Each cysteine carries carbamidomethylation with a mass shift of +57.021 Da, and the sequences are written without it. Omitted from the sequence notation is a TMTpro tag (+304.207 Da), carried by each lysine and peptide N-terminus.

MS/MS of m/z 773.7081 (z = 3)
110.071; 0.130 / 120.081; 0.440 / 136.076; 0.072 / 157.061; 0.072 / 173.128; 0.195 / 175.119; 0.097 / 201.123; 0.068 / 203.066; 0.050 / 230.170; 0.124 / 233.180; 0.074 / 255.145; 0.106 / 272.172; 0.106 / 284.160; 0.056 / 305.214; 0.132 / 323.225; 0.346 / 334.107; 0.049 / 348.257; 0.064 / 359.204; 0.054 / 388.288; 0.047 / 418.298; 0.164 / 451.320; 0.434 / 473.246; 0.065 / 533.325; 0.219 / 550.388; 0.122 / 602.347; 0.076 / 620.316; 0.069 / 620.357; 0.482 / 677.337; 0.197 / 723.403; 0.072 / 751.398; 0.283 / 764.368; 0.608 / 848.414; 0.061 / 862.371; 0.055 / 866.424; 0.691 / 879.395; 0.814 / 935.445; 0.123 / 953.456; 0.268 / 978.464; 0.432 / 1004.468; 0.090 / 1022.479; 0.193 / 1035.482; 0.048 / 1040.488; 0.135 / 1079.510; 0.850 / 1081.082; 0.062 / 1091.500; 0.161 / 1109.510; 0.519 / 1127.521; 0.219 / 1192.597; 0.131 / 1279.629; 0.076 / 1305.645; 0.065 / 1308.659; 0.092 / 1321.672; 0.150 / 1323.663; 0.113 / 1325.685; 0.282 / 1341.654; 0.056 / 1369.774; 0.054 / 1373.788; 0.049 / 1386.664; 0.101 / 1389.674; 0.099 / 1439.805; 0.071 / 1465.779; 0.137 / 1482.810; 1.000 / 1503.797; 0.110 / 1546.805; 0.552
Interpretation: LDSMDSSSITVDSGFNSPR [secure, 99%]
Chemical formula: C90[13C]7H156N24[15N]2O37S
Mass error: +0.2 ppm
Share of listed intensity explained: 63%
Bonds covered: 18 of 18
Protein's organism: Rattus norvegicus
Interpreted peaks:
ion	m/z
y10+	1079.510
y8+	879.395
b5+	866.424
y7+	764.368
b8-H2O+	1109.510
b3+	620.357
immonium F	120.081
y9+	978.464
b4+	751.398
b6+	953.456
b2+	533.325
b8+	1127.521
y6+	677.337
internal SI-CO	173.128
b7-H2O+	1022.479
b1+	418.298
b7+	1040.488
tag ion	305.214
y11+	1192.597
b6-H2O+	935.445
y2+	272.172
y2-NH3+	255.145
y1+	175.119
b3-H2O+	602.347
y12+	1279.629
a4+	723.403
y5+	620.316
internal SI	201.123
y4+	473.246
b5-H2O+	848.414
b10+	1341.654
y8-NH3+	862.371
y3+	359.204
internal DS	203.066
internal DSM	334.107

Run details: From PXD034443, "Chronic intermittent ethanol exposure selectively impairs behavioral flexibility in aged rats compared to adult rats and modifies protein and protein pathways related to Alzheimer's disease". Source species: Rattus norvegicus. The sample: material: hippocampus; time: aged (70 weeks old at start); tmt mix: ethanol gavage and water gavage rats; fraction: 19. The protease used was trypsin. Instrument = Q Exactive HF.